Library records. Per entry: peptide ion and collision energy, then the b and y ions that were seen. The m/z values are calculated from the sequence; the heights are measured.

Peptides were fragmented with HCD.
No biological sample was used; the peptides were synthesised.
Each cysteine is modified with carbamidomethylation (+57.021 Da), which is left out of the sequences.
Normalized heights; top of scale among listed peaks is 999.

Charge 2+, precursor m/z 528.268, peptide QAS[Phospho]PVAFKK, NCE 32
147.113,789 <y1>
200.103,140 <b2>
275.208,579 <y2>
345.221,280 <y6++>
367.101,100 <b3>
422.276,430 <y3>
493.313,999 <y4>
592.382,230 <y5>
689.434,979 <y6>
856.433,80 <y7>
927.470,90 <y8>

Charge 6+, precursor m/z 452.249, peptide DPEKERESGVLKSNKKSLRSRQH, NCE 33
156.077,320 <y1>
213.087,80 <b2>
337.865,60 <y8+++>
342.130,40 <b3>
380.563,40 <y9+++>
398.730,60 <y6++>
418.578,60 <y10+++>
442.246,999 <y7++>
447.588,599 <y11+++>
490.287,759 <y12+++>
506.294,360 <y8++>
514.736,220 <b9++>
527.268,40 <y4>
527.981,400 <y13+++>
564.270,120 <b10++>
570.341,100 <y9++>
580.011,60 <y15+++>
609.022,40 <y16+++>
627.363,120 <y10++>
670.879,440 <y11++>
734.926,80 <y12++>
791.468,20 <y13++>

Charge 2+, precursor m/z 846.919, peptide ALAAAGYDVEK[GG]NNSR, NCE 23
175.119,50 <y1>
256.166,370 <b3>
262.151,60 <y2>
327.203,320 <b4>
376.194,80 <y3>
398.240,390 <b5>
455.261,160 <b6>
490.237,280 <y4>
618.325,210 <b7>
648.302,200 <y10++>
683.821,400 <y11++>
719.339,579 <y12++>
732.375,210 <y5>
733.352,150 <b8>
754.858,869 <y13++>
832.420,240 <b9>
861.417,380 <y6>
960.486,230 <y7>
961.463,100 <b10>
1075.513,619 <y8>
1203.600,80 <b11>
1238.576,410 <y9>
1295.597,999 <y10>
1366.635,410 <y11>
1437.672,90 <y12>